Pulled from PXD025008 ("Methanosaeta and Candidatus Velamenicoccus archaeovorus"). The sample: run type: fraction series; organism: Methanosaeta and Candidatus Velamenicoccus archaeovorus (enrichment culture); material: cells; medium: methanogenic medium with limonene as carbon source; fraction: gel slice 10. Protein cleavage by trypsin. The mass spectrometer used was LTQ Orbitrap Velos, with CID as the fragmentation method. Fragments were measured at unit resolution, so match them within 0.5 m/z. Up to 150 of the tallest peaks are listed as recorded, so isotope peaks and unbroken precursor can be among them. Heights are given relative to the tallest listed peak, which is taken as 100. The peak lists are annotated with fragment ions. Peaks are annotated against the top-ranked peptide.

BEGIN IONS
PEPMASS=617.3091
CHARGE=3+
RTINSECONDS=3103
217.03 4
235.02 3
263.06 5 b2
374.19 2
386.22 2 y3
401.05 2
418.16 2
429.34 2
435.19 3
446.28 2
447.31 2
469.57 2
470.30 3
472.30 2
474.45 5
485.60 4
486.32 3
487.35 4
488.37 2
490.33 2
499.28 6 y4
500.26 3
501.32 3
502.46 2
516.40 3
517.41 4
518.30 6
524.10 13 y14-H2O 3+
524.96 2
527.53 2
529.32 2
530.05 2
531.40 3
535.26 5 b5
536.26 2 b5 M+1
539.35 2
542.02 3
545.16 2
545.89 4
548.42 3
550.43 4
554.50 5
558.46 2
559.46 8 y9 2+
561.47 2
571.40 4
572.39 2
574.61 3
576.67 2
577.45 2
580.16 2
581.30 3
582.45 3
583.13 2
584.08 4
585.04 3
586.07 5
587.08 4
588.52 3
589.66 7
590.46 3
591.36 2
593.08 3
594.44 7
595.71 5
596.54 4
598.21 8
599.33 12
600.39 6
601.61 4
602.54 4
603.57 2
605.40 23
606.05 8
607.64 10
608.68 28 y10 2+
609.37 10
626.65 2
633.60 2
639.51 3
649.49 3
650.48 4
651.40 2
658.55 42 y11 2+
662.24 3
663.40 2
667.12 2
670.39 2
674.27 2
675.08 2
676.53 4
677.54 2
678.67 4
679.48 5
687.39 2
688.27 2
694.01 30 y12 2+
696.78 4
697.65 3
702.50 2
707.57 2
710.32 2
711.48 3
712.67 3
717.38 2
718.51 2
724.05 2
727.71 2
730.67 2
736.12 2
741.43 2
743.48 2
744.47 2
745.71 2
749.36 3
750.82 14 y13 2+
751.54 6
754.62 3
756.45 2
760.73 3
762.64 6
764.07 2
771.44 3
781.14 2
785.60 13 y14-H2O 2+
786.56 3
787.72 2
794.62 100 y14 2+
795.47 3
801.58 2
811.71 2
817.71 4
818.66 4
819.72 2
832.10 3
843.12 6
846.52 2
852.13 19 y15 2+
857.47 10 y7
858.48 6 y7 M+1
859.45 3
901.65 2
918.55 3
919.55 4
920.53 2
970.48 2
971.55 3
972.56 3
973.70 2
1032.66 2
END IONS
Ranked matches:
* FDSNAVVM[Oxidation]IDKDLNPR (0.99)
Chemical formula: C79H128N22O27S
Theoretical neutral mass: 1848.9040 Da
Precursor error: +0.8 ppm
Share of listed intensity explained: 40%
Bond coverage: 10 of 15
Stretches of unproven order: M8-I9, D10-D12, N14-R16